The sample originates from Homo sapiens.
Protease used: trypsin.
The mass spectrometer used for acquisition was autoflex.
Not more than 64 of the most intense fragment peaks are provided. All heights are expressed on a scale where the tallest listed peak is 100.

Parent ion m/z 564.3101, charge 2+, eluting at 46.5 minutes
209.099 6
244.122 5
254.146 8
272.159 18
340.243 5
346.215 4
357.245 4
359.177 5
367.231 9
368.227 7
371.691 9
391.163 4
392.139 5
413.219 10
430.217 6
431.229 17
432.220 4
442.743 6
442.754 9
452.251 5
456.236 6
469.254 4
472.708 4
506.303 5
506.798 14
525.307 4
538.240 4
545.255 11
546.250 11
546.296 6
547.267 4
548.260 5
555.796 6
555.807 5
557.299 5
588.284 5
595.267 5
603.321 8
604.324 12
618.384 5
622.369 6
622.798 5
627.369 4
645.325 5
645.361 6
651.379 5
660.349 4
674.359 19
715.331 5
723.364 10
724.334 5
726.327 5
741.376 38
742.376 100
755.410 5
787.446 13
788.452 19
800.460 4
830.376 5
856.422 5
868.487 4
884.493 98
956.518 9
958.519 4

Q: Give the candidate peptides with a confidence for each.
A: DKPLAEWLR
How sure: high, 99%

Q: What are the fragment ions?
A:
254.146 b5-H2O++
442.754 y7++
506.798 y8++
525.307 b5+
555.796 prec-NH3++
603.321 y4+
674.359 y5+
787.446 y6+
884.493 y7+

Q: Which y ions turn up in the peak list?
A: y4, y5, y6, y7 and y8.

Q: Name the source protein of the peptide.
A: Phosphatidylinositol 4-phosphate 3-kinase C2 domain-containing subunit alpha (PIK3C2A, O00443), residues 1208 to 1216.

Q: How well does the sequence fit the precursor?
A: The calculated m/z comes out at 564.3140, for an error of -7.0 ppm.

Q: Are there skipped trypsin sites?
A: No.